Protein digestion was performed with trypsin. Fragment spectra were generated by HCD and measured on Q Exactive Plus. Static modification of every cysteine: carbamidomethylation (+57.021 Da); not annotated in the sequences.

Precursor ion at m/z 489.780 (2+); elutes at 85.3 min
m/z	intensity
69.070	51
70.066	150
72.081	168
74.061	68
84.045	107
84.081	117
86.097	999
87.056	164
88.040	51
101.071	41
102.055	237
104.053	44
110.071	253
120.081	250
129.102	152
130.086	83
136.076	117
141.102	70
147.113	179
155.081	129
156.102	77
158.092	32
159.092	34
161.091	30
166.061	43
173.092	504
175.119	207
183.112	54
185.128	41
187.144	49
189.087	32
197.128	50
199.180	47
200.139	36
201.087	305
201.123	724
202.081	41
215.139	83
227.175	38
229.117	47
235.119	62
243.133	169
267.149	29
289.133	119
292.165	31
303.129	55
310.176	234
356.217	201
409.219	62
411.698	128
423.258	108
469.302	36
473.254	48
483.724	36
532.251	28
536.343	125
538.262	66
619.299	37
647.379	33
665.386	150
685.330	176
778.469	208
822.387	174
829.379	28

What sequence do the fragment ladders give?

The precursor at m/z 489.780 with charge 2+ has a neutral mass of 977.545 Da.

y ions in order from the C-terminus, measured from water plus a proton (19.018):
y1 147.113: +128.095 = K
y2 310.176: +163.063 = Y
y3 423.258: +113.082 = L/I
y4 536.343: +113.085 = L/I
y5 665.386: +129.043 = E
y6 778.469: +113.083 = L/I
Step from the final y ion to the whole peptide (MH+): 200.08 = perhaps A + E (order unknown)

Result: {200.08}LELLYK, incomplete where a mass is shown. Any L could be I.

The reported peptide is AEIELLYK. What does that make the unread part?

200.08 Da is AE, whose residues add up to 200.080.
The whole peptide comes to 977.543 Da, against 977.545 measured.

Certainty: confident
Identified fragments: {"imm(L/I)": 86.097, "a2": 173.092, "b2": 201.087, "imm(E)": 102.055, "y2": 310.176, "y6": 778.469, "IEL internal": 356.217, "y1": 147.113, "y1-H2O": 129.102, "y5": 665.386, "y4": 536.343, "imm(Y)": 136.076, "imm(K-NH3)": 84.081, "y3": 423.258, "imm(E-H2O)": 84.045, "y1-NH3": 130.086, "IELL internal": 469.302, "y5-H2O": 647.379, "y2-H2O": 292.165}
Likely co-fragmented peptide: DITSNIHFEAYR (3+, m/z 489.24): y1 175.119, b2 229.117, y3 409.219, y4 538.262, y5 685.330, y6 822.387